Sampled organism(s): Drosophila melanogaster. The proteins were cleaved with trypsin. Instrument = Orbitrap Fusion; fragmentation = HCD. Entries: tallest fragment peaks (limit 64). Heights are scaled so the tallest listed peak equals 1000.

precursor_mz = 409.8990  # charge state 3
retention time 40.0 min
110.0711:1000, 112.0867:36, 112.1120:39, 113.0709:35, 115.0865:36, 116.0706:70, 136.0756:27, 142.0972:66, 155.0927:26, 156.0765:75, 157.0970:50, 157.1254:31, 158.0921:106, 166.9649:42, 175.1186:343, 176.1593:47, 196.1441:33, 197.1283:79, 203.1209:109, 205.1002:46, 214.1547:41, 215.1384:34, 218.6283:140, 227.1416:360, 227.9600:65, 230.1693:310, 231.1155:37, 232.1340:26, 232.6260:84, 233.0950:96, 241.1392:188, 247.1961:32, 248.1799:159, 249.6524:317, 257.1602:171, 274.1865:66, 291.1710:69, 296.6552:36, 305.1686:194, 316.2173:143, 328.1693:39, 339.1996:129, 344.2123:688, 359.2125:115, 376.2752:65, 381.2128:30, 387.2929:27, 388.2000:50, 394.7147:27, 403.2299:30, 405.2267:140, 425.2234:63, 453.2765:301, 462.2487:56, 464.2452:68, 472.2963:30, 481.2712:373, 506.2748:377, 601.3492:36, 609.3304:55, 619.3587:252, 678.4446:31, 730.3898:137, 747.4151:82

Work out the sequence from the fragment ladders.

The neutral mass calculated from the precursor m/z 409.8990 and charge 3+ is 1226.675 Da.

The y ions, taken from the C-terminus, build up from water plus a proton (19.018):
y1 175.1186: +156.1008 = R
y2 274.1865: +99.0679 = V
y3 405.2267: +131.0402 = M
y4 506.2748: +101.0481 = T
y5 619.3587: +113.0839 = L/I
y6 747.4151: +128.0564 = Q
MH+ minus the last y ion: 480.27 = possibly H + N, after taking off the terminal +229.16

b-ion series, N-terminus onward, starting at 1.007 (a proton):
b1 344.2123: +343.2050 = N with the terminal +229.16
b2 481.2712: +137.0589 = H
b3 609.3304: +128.0592 = Q

[TMT6plex]-NHQLTMVR, calculated mass 1226.676 Da, is the peptide that was matched. Note that the steps do not separate L from I.

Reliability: very high
Marked peaks: y1 = 175.1186 | y2 = 274.1865 | y3 = 405.2267 | y4 = 506.2748 | y5 = 619.3587 | y6 = 747.4151 | b1 = 344.2123 | b2 = 481.2712 | b2²⁺ = 241.1392 | b3 = 609.3304 | b3²⁺ = 305.1686 | y1-NH3 = 158.0921 | y2-NH3 = 257.1602 | y3-NH3 = 388.2000 | y5-H2O = 601.3492 | y6-NH3 = 730.3898 | b2-NH3 = 464.2452 | b2-H2O²⁺ = 232.1340 | b2-NH3²⁺ = 232.6260 | b3-NH3²⁺ = 296.6552 | b5-H2O²⁺ = 403.2299 | a1 = 316.2173 | a2 = 453.2765 | int. LT-H2O = 197.1283 | int. MV-CO = 203.1209 | int. TM-CO = 205.1002 | int. LT = 215.1384 | int. MV = 231.1155 | int. TM = 233.0950 | immonium H = 110.0711 | immonium R-NH3 = 112.0867 | whole tag = 230.1693